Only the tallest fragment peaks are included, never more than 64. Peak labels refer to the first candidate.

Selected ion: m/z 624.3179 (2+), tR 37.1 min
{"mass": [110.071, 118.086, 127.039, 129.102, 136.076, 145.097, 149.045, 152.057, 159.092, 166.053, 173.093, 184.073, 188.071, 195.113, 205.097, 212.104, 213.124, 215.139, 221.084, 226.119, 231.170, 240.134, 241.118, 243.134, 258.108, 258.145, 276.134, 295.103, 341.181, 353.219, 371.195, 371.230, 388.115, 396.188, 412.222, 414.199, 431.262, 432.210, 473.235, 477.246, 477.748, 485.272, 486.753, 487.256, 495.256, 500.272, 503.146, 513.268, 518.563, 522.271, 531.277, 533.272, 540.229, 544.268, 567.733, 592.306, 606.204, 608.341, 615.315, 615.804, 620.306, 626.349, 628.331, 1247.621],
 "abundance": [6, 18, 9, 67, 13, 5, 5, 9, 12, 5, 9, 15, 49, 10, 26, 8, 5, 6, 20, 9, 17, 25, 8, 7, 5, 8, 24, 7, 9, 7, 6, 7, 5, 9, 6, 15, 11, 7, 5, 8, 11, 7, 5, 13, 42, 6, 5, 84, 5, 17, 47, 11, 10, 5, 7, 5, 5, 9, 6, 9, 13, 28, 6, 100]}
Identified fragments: 205.10 [y1 +W]; 276.13 [y2 +A]; 533.27 [y4 +KE]; 620.31 [y5 +S]; 258.15 [b2 +KE]; 371.23 [b3 +I]; 500.27 [b4 +E]; 628.33 [b5 +Q]; 486.75 [b8^2 +SKE]; 522.27 [b9^2 +A]; 240.13 [b2-H2O]; 241.12 [b2-NH3]; 353.22 [b3-H2O]; 477.75 [b8-H2O^2]; 513.27 [b9-H2O^2]; 615.32 [precursor-H2O^2]; 615.80 [precursor-NH3^2]; 1247.62 [precursor]; 371.20 [int IEQ]; 473.24 [int EQSK]; 159.09 [imm. W]
Possible identities:
- KEIEQSKEAW (99%)
Formula: C55H86N14O19; Theoretical neutral mass: 1246.6194 Da; Precursor mass error: +1.5 ppm; Share of listed intensity explained: 41%; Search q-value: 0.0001; Source protein: InaD-like protein (PATJ, Q8NI35); Location: 842-851; Residues whose order the peaks leave open: K1-E2, K7-E8

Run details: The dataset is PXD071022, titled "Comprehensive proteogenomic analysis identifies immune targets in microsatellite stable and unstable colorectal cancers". The sample comes from Homo sapiens. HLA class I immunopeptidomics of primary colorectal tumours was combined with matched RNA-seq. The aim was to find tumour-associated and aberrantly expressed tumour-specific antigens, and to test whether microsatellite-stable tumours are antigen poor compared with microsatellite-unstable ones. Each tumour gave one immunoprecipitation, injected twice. The sample: material: primary tumor tissue (sigmoid colon); clinical group: colon adenocarcinoma; extract: HLA class I peptides (W6/32 immunoprecipitation). A protease was not used on the sample before the peptides were measured. What were the spectra measured on? Orbitrap Ascend.